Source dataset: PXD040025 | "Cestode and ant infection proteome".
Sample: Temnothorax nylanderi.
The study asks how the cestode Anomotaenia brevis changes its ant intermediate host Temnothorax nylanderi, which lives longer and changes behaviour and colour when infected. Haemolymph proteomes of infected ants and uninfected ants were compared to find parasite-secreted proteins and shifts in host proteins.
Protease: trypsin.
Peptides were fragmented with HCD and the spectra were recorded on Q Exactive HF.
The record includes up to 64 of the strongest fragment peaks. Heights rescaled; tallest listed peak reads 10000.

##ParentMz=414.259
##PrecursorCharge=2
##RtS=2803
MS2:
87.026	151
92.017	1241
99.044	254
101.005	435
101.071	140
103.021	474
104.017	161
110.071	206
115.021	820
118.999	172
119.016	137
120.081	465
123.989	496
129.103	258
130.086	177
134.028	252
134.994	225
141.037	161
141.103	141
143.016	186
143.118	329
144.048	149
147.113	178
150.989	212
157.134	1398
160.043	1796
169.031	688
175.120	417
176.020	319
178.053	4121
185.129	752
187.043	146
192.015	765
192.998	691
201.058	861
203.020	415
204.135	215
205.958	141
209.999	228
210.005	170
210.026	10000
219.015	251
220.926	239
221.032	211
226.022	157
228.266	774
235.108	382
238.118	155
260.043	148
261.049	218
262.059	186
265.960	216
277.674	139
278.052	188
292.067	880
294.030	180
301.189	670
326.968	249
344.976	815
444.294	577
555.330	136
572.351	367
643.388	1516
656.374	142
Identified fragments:
175.120 → y1
444.294 → y4
572.351 → y5
643.388 → y6
185.129 → b2
555.330 → y5-NH3
157.134 → a2
101.071 → Q immonium
Best hit: ALAQGLVR 90%
Formula: C36H66N12O10
Theoretical neutral mass: 826.5025 Da
Intensity explained: 13%
Cleavages seen: 4 of 7
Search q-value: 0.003
Measured neutral mass: 826.503 Da
Residues the ladder does not order: A1-L2, G5-V7